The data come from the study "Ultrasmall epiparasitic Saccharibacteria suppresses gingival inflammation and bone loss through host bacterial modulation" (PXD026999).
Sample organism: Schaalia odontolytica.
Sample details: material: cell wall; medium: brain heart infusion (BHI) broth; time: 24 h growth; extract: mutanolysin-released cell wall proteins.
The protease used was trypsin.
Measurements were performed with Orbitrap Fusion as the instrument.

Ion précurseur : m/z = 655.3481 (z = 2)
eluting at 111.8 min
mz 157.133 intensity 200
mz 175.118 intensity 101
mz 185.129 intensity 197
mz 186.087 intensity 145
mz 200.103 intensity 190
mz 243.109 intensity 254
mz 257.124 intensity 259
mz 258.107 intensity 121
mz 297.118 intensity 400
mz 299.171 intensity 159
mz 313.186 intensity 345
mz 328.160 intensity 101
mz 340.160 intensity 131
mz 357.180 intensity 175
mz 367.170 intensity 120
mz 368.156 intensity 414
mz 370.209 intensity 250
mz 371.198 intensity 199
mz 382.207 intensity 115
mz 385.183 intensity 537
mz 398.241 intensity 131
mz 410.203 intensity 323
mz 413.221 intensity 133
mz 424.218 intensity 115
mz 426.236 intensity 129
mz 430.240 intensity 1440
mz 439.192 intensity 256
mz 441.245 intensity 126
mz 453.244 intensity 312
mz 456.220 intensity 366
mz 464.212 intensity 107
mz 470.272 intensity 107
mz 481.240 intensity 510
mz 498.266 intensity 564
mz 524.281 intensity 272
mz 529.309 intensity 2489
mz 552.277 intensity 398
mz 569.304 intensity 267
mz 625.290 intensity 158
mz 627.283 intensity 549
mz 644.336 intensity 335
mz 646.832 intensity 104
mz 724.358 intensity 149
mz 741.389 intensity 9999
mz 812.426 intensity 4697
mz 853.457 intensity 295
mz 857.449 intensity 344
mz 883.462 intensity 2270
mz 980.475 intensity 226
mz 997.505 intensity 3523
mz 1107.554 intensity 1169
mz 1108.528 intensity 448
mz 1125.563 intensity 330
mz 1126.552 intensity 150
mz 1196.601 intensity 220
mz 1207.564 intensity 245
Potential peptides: {"IAQNAAPDVPASR": "secure, 99%"}
Chemical formula: C55H92N18O19
Theoretical neutral mass: 1308.6786 Da
Precursor error: +2.3 ppm
Share of listed intensity explained: 85%
Bond coverage: 10 of 12
Neutral mass: 1308.682 Da
Cleavage: one end was not made by the enzyme
Order not shown by the fragments: P10-S12
Assigned peaks:
a2 157.133
y1 175.118
b2 185.129
internal NA 186.087
internal AQ 200.103
internal QN 243.109
internal NAA 257.124
b3 313.186
y7²⁺ 371.198
internal AQNA 385.183
b4-NH3 410.203
y4 430.240
a5 470.272
b5-NH3 481.240
b5 498.266
y5 529.309
b6-NH3 552.277
b6 569.304
y6 644.336
precursor-NH3²⁺ 646.832
y7-NH3 724.358
y7 741.389
y8 812.426
y9 883.462
y10-NH3 980.475
y10 997.505
y11-H2O 1107.554
y11-NH3 1108.528
y11 1125.563
y12 1196.601